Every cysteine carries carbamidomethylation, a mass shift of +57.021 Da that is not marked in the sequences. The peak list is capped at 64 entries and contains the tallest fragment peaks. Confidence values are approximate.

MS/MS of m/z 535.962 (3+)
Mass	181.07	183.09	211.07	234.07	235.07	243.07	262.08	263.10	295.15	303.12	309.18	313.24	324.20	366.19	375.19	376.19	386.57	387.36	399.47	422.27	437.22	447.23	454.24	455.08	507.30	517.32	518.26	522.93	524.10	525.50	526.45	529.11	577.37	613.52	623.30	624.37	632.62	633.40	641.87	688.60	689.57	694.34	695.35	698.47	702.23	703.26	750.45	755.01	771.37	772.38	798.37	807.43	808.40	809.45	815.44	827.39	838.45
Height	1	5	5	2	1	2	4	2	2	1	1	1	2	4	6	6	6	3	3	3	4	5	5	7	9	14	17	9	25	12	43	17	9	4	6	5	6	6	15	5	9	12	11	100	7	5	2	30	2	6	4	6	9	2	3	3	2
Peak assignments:
183.09 a2
211.07 b2
324.20 b3
577.37 y9^2
641.87 y10^2
689.57 y11-H2O^2
698.47 y11^2
755.01 y12^2
798.37 y6
808.40 b7
809.45 b7 M+1
Match: PLLENQIKETHQR
Probability: 99%
Next best: none
Chemical formula: C69H116N22O22
Monoisotopic mass: 1604.8635 Da
Backbone bonds with an ion: 5 of 12
Protein: Interferon-induced GTP-binding protein Mx1 (MX1, P20591)
Position in protein: 340-352
Protein's organism: Homo sapiens
Specificity: one end was not made by the enzyme

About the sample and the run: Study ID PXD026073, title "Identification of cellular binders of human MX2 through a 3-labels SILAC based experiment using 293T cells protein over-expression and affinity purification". Sample: Homo sapiens. SILAC-labelled 293T cells transfected with tagged constructs; streptavidin affinity purification; pooled samples on SDS-PAGE, in-gel trypsin digestion; nanoLC C18 reversed phase, Orbitrap Velos Pro, data-dependent Top20 CID. Enzyme: trypsin. The instrument was LTQ Orbitrap Velos. Low-resolution MS/MS; allow 0.5 m/z on fragment masses.